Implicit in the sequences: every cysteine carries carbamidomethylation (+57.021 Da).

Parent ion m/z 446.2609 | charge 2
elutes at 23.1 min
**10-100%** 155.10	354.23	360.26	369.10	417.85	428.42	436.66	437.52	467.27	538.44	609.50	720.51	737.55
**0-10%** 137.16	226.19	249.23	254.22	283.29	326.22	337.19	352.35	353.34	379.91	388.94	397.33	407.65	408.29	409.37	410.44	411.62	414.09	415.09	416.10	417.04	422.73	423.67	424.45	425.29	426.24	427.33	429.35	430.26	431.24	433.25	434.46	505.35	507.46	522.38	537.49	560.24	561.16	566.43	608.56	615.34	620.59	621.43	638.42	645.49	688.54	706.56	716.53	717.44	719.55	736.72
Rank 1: GPQAANVVK(+8.01) (prob. 99%)
Molecular formula: C32[13C]6H66N10[15N]2O12
Theoretical neutral mass: 890.5065 Da
Error: +0.8 ppm
Matched intensity: 69%
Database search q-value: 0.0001
Taxon: Staphylococcus aureus
Labelled peaks: 254.22 -> y2; 353.34 -> y3; 467.27 -> y4; 538.44 -> y5; 609.50 -> y6; 737.55 -> y7; 417.85 -> y8++; 283.29 -> b3; 354.23 -> b4; 425.29 -> b5; 638.42 -> b7; 337.19 -> b4-NH3; 408.29 -> b5-NH3; 621.43 -> b7-NH3; 326.22 -> a4; 397.33 -> a5; 155.10 -> b2 or y1; 720.51 -> y7-NH3 or b8-NH3; 437.52 -> precursor-H2O++; 426.24 -> b5 isotope

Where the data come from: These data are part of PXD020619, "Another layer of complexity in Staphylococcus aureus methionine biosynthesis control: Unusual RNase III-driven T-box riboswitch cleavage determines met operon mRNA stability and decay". Species sampled: Staphylococcus aureus subsp. aureus str. Newman. The digesting enzyme was trypsin. The peptide ions were fragmented by CID. Fragment m/z values are accurate only to about 0.5.